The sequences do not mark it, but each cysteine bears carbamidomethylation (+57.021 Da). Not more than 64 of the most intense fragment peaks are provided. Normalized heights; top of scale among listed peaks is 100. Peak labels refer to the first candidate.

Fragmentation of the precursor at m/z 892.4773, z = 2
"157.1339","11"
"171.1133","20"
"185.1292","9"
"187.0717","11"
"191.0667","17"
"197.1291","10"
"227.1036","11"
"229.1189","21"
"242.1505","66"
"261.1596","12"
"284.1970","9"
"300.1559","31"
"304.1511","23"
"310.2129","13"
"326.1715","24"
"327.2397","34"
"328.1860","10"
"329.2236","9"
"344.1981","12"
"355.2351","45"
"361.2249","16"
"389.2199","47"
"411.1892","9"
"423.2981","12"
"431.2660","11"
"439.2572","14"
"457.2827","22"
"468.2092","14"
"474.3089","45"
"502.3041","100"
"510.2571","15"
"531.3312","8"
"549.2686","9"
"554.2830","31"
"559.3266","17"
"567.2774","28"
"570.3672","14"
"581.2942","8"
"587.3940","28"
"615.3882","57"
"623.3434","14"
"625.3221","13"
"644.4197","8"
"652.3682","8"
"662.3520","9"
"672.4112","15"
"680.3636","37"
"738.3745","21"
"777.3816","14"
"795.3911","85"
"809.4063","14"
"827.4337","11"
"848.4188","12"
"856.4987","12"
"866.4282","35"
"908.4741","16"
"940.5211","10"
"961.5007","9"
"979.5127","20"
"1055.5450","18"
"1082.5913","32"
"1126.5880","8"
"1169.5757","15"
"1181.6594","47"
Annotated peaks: y2 191.0667; b3 242.1505; internal GLI 284.1970; internal IDA 300.1559; y3 304.1511; internal PEV 326.1715; a4 327.2397; internal VID 328.1860; b4 355.2351; internal PSPE 411.1892; internal GLIF 431.2660; internal PEVI 439.2572; a5 474.3089; b5 502.3041; internal PSPEV 510.2571; internal PEVID 554.2830; a6 587.3940; b6 615.3882; internal PSPEVI 623.3434; internal PEVIDA 625.3221; a7 644.4197; b7 672.4112; b9 856.4987; b11 1082.5913; y12 1169.5757; b12 1181.6594
Best candidate: AGLIFIGPSPEVIDALGD (prob. 99%)
PTMs: none; Molecular formula: C82H130N18O26; Explained intensity: 52%; Cleavages seen: 10 of 17; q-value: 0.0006; Taxon: Sordaria macrospora

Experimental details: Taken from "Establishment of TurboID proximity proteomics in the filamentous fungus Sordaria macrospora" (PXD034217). Sample source (organism): Sordaria macrospora. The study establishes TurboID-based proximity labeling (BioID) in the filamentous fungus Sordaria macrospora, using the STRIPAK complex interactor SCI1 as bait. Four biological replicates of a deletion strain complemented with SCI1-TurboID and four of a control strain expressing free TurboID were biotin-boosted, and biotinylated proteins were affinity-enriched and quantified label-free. Digested with trypsin. For these measurements the instrument was Q Exactive HF. Fragments with a clear isotope pattern were recalculated as singly charged ions.